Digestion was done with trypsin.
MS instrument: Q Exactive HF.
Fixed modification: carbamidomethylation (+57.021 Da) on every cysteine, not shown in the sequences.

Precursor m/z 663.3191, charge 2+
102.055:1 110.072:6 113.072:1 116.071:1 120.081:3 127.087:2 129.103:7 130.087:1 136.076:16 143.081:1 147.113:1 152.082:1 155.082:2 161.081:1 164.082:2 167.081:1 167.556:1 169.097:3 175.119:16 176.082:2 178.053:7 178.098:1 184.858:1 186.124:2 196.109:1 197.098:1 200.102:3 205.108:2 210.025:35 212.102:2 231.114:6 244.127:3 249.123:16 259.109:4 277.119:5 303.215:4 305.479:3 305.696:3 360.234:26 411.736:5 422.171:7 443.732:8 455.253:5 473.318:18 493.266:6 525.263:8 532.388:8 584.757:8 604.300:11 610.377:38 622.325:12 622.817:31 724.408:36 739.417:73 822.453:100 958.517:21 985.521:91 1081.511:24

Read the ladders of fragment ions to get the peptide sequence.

Given a precursor m/z of 663.3191 and a charge of 2+, the neutral mass equals 1324.624 Da.

The y-ion series, read from the C-terminus, with a start of 19.018 (water plus a proton):
y1 175.119: +156.101 = R
y2 303.215: +128.096 = K
y3 360.234: +57.019 = G
y4 473.318: +113.084 = L/I
y5 610.377: +137.059 = H
y6 739.417: +129.040 = E
Delta (MH+ - last y): 586.21 = a gap of unknown composition

From these steps alone: [gap 586.21]EHLGKR. L stands for leucine or isoleucine, which have the same mass.

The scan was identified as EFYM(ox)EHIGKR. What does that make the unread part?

Gap 586.21 -> EFYM(ox) (586.210)
The whole peptide comes to 1324.623 Da, against 1324.624 measured.

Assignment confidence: 0.99
Identified fragments:
a1	102.055
imm H	110.072
imm F	120.081
imm Y	136.076
y1	175.119
a2	249.123
b2-H2O	259.109
b2	277.119
y2	303.215
y5++	305.696
y3	360.234
y7-CH4SO++	411.736
b3-H2O	422.171
y7++	443.732
y4	473.318
y8-CH4SO++	493.266
y8++	525.263
y5	610.377
y6	739.417
y7-CH4SO	822.453
y8-CH4SO	985.521